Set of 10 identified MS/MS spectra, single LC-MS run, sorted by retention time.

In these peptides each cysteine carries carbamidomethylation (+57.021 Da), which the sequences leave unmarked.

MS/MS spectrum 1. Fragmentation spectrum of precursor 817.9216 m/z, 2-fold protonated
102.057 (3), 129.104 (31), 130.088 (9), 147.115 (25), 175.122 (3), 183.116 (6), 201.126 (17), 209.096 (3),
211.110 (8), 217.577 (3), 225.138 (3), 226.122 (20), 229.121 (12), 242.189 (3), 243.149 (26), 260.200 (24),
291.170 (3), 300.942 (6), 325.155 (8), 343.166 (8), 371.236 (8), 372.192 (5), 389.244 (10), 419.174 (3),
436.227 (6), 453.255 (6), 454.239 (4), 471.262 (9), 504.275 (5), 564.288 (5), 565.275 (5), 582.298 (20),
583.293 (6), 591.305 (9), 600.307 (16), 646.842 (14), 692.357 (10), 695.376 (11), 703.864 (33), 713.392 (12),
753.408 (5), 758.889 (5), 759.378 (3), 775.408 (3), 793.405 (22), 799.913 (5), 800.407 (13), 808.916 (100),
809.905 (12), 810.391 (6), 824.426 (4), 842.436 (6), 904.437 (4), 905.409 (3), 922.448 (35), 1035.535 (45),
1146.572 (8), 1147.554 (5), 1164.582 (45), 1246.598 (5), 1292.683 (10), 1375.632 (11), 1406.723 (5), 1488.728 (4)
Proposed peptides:
- EVNKEIETTSDEIK (0.99)
Monoisotopic mass: 1633.8047 Da
Explained intensity: 84%
Backbone bonds with an ion: 12 of 13
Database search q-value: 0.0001
Fragment matches: [(147.115, "y1"), (260.200, "y2"), (389.244, "y3"), (504.275, "y4"), (591.305, "y5"), (692.357, "y6"), (793.405, "y7"), (922.448, "y8"), (1035.535, "y9"), (1164.582, "y10"), (1292.683, "y11"), (646.842, "y11²⁺"), (1406.723, "y12"), (703.864, "y12²⁺"), (229.121, "b2"), (343.166, "b3"), (471.262, "b4"), (600.307, "b5"), (713.392, "b6"), (842.436, "b7"), (1246.598, "b11"), (1375.632, "b12"), (1488.728, "b13"), (129.104, "y1-H2O"), (130.088, "y1-NH3"), (242.189, "y2-H2O"), (371.236, "y3-H2O"), (904.437, "y8-H2O"), (1146.572, "y10-H2O"), (1147.554, "y10-NH3"), (211.110, "b2-H2O"), (325.155, "b3-H2O"), (453.255, "b4-H2O"), (454.239, "b4-NH3"), (582.298, "b5-H2O"), (695.376, "b6-H2O"), (824.426, "b7-H2O"), (102.057, "a1"), (201.126, "a2"), (808.916, "precursor-H2O²⁺"), (243.149, "internal-NK"), (372.192, "internal-NKE")]

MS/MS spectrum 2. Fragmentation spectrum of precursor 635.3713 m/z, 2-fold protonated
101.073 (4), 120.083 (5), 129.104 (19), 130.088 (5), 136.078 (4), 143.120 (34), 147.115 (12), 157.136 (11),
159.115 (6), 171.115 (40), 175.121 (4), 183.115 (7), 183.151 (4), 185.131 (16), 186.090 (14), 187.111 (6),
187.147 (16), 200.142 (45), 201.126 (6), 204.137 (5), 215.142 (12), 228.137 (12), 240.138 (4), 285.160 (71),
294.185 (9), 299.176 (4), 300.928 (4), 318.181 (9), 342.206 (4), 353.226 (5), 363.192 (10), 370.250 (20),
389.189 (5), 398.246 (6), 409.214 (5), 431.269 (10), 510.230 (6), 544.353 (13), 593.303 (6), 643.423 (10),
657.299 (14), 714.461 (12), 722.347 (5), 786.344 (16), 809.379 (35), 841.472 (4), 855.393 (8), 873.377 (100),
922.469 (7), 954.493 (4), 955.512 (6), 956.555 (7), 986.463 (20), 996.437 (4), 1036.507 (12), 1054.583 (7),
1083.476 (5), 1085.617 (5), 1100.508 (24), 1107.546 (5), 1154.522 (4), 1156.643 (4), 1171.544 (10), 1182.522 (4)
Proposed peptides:
- IAENQAVILNGK (0.90)
Monoisotopic mass: 1268.7089 Da
Explained intensity: 17%
Backbone bonds with an ion: 9 of 11
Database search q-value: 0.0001
Fragment matches: [(147.115, "y1"), (204.137, "y2"), (318.181, "y3"), (431.269, "y4"), (544.353, "y5"), (643.423, "y6"), (714.461, "y7"), (1085.617, "y10"), (1156.643, "y11"), (185.131, "b2"), (129.104, "y1-H2O"), (130.088, "y1-NH3"), (187.111, "y2-NH3"), (157.136, "a2"), (101.073, "imm Q")]
Probably co-isolated: VANISEFM[+15.9949]SEK [z=2] - b2 171.115, b3 285.160, y3 363.192, b4 398.246, y4 510.230, y5 657.299, y6 786.344, y7 873.377, y8 986.463, y9 1100.508, y10 1171.544

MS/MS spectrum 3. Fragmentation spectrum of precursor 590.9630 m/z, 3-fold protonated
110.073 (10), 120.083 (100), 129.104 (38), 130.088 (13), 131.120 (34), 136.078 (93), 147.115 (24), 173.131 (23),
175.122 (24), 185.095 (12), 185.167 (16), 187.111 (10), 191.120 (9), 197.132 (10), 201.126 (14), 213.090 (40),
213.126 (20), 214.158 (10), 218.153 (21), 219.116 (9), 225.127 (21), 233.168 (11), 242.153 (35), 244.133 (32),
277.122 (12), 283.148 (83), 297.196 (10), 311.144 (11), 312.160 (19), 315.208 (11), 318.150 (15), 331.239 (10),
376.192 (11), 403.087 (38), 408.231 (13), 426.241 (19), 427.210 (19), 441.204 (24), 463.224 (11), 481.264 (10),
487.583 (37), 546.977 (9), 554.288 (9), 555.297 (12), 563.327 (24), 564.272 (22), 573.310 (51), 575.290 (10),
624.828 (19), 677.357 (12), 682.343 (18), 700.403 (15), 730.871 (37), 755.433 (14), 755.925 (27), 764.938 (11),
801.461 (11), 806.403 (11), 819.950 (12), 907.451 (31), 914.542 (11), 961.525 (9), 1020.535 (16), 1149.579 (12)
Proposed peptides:
- YFPDVEITELHHDR (0.99)
Monoisotopic mass: 1769.8373 Da
Explained intensity: 44%
Backbone bonds with an ion: 11 of 13
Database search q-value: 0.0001
Fragment matches: [(175.122, "y1"), (427.210, "y3"), (564.272, "y4"), (677.357, "y5"), (806.403, "y6"), (907.451, "y7"), (1020.535, "y8"), (1149.579, "y9"), (575.290, "y9²⁺"), (624.828, "y10²⁺"), (682.343, "y11²⁺"), (730.871, "y12²⁺"), (487.583, "y12³⁺"), (311.144, "b2"), (283.148, "a2"), (312.160, "internal-PDV"), (441.204, "internal-PDVE"), (554.288, "internal-PDVEI"), (110.073, "imm H"), (120.083, "imm F"), (136.078, "imm Y")]

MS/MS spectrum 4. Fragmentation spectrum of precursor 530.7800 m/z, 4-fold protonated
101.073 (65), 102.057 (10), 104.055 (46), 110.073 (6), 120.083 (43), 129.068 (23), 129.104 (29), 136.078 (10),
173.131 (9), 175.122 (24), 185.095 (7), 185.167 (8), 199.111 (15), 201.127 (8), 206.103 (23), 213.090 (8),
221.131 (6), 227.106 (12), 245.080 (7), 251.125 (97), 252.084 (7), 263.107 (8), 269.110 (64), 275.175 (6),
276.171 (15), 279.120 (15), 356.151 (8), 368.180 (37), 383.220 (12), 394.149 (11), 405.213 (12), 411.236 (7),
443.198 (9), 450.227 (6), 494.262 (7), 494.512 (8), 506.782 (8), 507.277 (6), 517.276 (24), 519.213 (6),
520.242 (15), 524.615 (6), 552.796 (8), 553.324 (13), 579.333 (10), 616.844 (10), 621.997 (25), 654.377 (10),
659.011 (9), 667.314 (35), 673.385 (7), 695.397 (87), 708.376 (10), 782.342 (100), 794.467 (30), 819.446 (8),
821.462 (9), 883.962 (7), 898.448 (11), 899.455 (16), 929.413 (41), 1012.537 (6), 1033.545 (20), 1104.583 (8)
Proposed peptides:
- GAQPEEYIKAPDLEEFKR (0.99)
Monoisotopic mass: 2119.0586 Da
Explained intensity: 28%
Backbone bonds with an ion: 12 of 17
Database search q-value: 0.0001
Fragment matches: [(175.122, "y1"), (579.333, "y4"), (708.376, "y5"), (821.462, "y6"), (411.236, "y6²⁺"), (1033.545, "y8"), (517.276, "y8²⁺"), (1104.583, "y9"), (552.796, "y9²⁺"), (616.844, "y10²⁺"), (673.385, "y11²⁺"), (819.446, "y13²⁺"), (883.962, "y14²⁺"), (621.997, "y15³⁺"), (129.068, "b2"), (101.073, "a2"), (356.151, "internal-PEE"), (519.213, "internal-PEEY"), (102.057, "imm E"), (120.083, "imm F"), (136.078, "imm Y")]
Probably co-isolated: MFDFDETR [z=2] - y2 276.171, b2 279.120, b3 394.149, y3 405.213, y4 520.242, y5 667.314, y6 782.342, y7 929.413

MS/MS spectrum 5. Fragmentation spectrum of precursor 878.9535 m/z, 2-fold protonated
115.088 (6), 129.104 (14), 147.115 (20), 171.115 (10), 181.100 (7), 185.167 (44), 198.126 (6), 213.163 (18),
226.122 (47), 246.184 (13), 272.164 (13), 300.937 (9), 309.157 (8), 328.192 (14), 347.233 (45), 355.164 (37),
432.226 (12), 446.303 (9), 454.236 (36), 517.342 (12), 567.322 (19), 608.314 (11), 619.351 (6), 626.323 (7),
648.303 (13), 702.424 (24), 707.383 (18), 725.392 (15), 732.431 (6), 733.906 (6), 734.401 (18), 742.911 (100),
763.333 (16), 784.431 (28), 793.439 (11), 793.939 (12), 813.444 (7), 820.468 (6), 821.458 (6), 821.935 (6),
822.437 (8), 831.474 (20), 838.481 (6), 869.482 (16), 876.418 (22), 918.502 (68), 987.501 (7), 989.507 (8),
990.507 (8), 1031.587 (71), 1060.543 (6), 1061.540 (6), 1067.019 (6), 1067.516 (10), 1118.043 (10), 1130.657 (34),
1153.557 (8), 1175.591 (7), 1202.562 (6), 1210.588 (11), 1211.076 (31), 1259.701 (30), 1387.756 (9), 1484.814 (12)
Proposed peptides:
- AADDFYDKVLASNTVK (0.90)
Monoisotopic mass: 1755.8679 Da
Explained intensity: 10%
Backbone bonds with an ion: 5 of 15
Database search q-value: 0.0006
Fragment matches: [(147.115, "y1"), (246.184, "y2"), (347.233, "y3"), (619.351, "y6"), (732.431, "y7"), (129.104, "y1-H2O"), (115.088, "a2")]
Probably co-isolated: IGTPQEVLSEGQAVTVK [z=2] - b2 171.115, b3 272.164, y4 446.303, y5 517.342, b6 626.323, y7 702.424, b7 725.392, b8 838.481, y9 918.502, y10 1031.587, y11 1130.657, y12 1259.701, y13 1387.756, y14 1484.814

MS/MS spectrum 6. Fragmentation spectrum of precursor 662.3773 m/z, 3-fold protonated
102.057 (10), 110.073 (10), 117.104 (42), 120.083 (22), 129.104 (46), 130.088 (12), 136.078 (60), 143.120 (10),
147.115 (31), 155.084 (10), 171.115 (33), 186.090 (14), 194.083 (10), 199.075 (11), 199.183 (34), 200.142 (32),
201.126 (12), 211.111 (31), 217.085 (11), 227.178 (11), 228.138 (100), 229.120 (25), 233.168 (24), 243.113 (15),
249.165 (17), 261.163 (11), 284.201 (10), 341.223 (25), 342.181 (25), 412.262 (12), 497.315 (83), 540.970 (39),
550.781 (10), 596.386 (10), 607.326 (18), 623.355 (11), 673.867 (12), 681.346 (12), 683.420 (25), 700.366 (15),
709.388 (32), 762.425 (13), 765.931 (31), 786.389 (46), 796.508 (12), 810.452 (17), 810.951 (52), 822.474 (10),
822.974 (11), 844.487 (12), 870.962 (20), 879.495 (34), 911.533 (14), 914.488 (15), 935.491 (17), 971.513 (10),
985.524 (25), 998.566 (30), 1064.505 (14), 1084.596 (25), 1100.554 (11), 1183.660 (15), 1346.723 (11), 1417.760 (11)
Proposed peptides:
- VQNLIAYVVAKPHEFEK (0.99)
Monoisotopic mass: 1984.0782 Da
Explained intensity: 55%
Backbone bonds with an ion: 11 of 16
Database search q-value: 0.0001
Fragment matches: [(147.115, "y1"), (786.389, "y6"), (914.488, "y7"), (985.524, "y8"), (1084.596, "y9"), (1183.660, "y10"), (1346.723, "y11"), (673.867, "y11²⁺"), (1417.760, "y12"), (709.388, "y12²⁺"), (765.931, "y13²⁺"), (822.474, "y14²⁺"), (879.495, "y15²⁺"), (228.138, "b2"), (342.181, "b3"), (129.104, "y1-H2O"), (130.088, "y1-NH3"), (211.111, "b2-NH3"), (200.142, "a2"), (143.120, "internal-VA-CO"), (171.115, "internal-VA"), (199.183, "internal-LI-CO"), (227.178, "internal-LI"), (243.113, "internal-QN"), (341.223, "internal-NLI"), (412.262, "internal-NLIA"), (102.057, "imm E"), (110.073, "imm H"), (120.083, "imm F"), (136.078, "imm Y"), (822.974, "y14²⁺ isotope")]

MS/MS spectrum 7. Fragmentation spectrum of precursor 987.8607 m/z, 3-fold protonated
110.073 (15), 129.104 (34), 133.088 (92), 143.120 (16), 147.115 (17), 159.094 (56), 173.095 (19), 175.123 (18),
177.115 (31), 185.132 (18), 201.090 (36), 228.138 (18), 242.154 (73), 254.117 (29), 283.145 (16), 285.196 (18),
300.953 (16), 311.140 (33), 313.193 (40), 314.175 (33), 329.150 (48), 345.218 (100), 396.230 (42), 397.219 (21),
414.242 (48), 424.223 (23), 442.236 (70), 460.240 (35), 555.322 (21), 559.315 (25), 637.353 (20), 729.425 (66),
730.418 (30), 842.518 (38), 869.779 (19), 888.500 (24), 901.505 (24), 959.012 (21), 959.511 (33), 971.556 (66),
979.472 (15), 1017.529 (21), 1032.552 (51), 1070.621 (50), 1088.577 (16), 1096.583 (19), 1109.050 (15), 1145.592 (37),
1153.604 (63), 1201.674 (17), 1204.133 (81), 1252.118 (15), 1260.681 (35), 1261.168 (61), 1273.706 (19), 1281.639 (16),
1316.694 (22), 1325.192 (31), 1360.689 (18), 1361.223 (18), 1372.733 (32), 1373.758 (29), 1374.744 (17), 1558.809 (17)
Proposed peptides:
- GALAELTNQFDSNLTIKQEGEEITIAR (0.90)
Monoisotopic mass: 2960.5091 Da
Explained intensity: 40%
Backbone bonds with an ion: 14 of 26
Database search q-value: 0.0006
Fragment matches: [(175.123, "y1"), (888.500, "y8"), (1017.529, "y9"), (1145.592, "y10"), (1273.706, "y11"), (637.353, "y11²⁺"), (901.505, "y16²⁺"), (959.012, "y17²⁺"), (1032.552, "y18²⁺"), (1096.583, "y19²⁺"), (1153.604, "y20²⁺"), (1204.133, "y21²⁺"), (1260.681, "y22²⁺"), (1325.192, "y23²⁺"), (242.154, "b3"), (313.193, "b4"), (442.236, "b5"), (555.322, "b6"), (1316.694, "y23-NH3²⁺"), (424.223, "b5-H2O"), (285.196, "a4"), (414.242, "a5"), (314.175, "internal-LAE"), (959.511, "y17²⁺ isotope")]

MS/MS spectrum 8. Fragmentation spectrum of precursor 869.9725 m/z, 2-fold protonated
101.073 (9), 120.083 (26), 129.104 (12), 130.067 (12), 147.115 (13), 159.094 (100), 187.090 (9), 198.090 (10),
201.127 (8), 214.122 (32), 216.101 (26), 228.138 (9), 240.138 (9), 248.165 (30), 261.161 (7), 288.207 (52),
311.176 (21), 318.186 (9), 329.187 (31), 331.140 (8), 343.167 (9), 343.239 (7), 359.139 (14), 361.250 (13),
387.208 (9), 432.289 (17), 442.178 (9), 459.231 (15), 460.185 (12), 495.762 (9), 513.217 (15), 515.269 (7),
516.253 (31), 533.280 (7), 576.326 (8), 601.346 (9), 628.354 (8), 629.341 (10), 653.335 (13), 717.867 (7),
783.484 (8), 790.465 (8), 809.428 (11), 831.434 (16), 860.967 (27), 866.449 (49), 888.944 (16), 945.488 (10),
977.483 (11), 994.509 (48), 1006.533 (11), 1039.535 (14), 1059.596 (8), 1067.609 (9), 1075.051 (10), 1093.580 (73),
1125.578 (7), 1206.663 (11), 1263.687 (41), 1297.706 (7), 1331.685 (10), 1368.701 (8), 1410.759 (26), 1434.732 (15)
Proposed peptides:
- QSLFGIVQGGVYSDLR (0.99)
Monoisotopic mass: 1737.9050 Da
Explained intensity: 56%
Backbone bonds with an ion: 10 of 15
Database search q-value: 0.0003
Fragment matches: [(288.207, "y2"), (653.335, "y5"), (809.428, "y7"), (866.449, "y8"), (994.509, "y9"), (1093.580, "y10"), (1206.663, "y11"), (1263.687, "y12"), (1410.759, "y13"), (216.101, "b2"), (329.187, "b3"), (533.280, "b5"), (977.483, "y9-NH3"), (198.090, "b2-H2O"), (311.176, "b3-H2O"), (459.231, "b4-NH3"), (515.269, "b5-H2O"), (516.253, "b5-NH3"), (628.354, "b6-H2O"), (629.341, "b6-NH3"), (101.073, "a1"), (860.967, "precursor-H2O²⁺"), (201.127, "internal-SL"), (214.122, "internal-GGV"), (228.138, "internal-VQ"), (261.161, "internal-LF"), (318.186, "internal-LFG"), (120.083, "imm F")]

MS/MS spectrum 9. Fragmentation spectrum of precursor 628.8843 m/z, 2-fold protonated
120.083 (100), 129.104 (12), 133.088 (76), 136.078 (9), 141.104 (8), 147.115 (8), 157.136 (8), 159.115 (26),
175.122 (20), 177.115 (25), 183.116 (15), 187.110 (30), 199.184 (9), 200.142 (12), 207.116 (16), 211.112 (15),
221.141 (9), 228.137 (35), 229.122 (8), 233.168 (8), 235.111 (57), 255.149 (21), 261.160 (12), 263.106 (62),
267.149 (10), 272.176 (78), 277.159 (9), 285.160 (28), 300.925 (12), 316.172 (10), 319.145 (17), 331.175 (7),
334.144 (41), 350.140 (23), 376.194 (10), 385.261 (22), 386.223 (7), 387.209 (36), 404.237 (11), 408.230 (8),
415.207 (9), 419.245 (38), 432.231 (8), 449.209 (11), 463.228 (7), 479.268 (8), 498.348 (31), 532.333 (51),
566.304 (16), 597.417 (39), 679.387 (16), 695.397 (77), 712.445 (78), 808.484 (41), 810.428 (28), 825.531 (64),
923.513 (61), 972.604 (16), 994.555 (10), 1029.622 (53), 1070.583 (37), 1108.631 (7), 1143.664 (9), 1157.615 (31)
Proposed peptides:
- LNGFIDVLIPR (0.99)
Monoisotopic mass: 1255.7289 Da
Explained intensity: 41%
Backbone bonds with an ion: 10 of 10
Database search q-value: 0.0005
Fragment matches: [(175.122, "y1"), (272.176, "y2"), (385.261, "y3"), (498.348, "y4"), (597.417, "y5"), (712.445, "y6"), (825.531, "y7"), (972.604, "y8"), (1029.622, "y9"), (1143.664, "y10"), (228.137, "b2"), (285.160, "b3"), (432.231, "b4"), (255.149, "y2-NH3"), (211.112, "b2-NH3"), (267.149, "b3-H2O"), (415.207, "b4-NH3"), (200.142, "a2"), (404.237, "a4"), (229.122, "internal-ID"), (319.145, "internal-NGF"), (376.194, "internal-FID"), (120.083, "imm F")]
Probably co-isolated: DFAIMLSAFNK [z=2] - y1 147.115, y2 261.160, b2 263.106, b3 334.144, y3 408.230, y4 479.268, y5 566.304, y6 679.387, y7 810.428, y8 923.513, y9 994.555

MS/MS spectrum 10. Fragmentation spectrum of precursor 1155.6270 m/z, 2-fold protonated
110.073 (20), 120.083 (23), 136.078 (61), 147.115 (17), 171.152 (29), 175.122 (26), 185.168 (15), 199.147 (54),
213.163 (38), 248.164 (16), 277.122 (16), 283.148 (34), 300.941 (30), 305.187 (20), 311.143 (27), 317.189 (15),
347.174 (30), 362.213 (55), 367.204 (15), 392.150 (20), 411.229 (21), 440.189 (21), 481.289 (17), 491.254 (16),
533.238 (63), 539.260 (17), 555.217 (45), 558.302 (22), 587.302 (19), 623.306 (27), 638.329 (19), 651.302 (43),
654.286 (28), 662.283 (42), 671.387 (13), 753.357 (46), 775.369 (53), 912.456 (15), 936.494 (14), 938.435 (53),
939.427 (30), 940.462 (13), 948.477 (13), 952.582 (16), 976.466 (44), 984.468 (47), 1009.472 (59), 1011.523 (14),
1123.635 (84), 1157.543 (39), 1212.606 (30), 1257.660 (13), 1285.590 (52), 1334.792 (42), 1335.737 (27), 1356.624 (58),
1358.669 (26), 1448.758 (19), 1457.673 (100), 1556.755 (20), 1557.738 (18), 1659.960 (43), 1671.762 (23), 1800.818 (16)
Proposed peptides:
- [-17.0265]-QIAAM[+15.9949]HPEVPLATPALLFYTK (0.90)
Monoisotopic mass: 2309.2130 Da
Explained intensity: 27%
Backbone bonds with an ion: 9 of 20
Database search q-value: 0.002
Fragment matches: [(147.115, "y1"), (248.164, "y2"), (411.229, "y3"), (558.302, "y4"), (671.387, "y5"), (1334.792, "y12"), (1659.960, "y15"), (367.204, "b4"), (651.302, "b6"), (976.466, "b9"), (1257.660, "b12"), (587.302, "b6-CH4SO"), (623.306, "a6"), (948.477, "a9"), (1123.635, "precursor-CH4SO²⁺"), (110.073, "imm H"), (120.083, "imm F"), (136.078, "imm Y")]
Probably co-isolated: VVYFEDVTAEFAYLEGEGDR [z=2] - y1 175.122, b2 199.147, y3 347.174, b3 362.213, y5 533.238, b5 638.329, y6 662.283, b6 753.357, y7 775.369, y8 938.435, y9 1009.472, y11 1285.590, y12 1356.624, y13 1457.673, y14 1556.755, y16 1800.818

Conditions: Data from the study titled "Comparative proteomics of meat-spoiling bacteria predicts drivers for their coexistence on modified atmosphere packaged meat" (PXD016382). Sample conditions: material: bacterial cells; medium: meat simulation medium; time: exponential growth phase. Protein digestion was performed with trypsin. Run on Q Exactive HF-X, fragmented with HCD.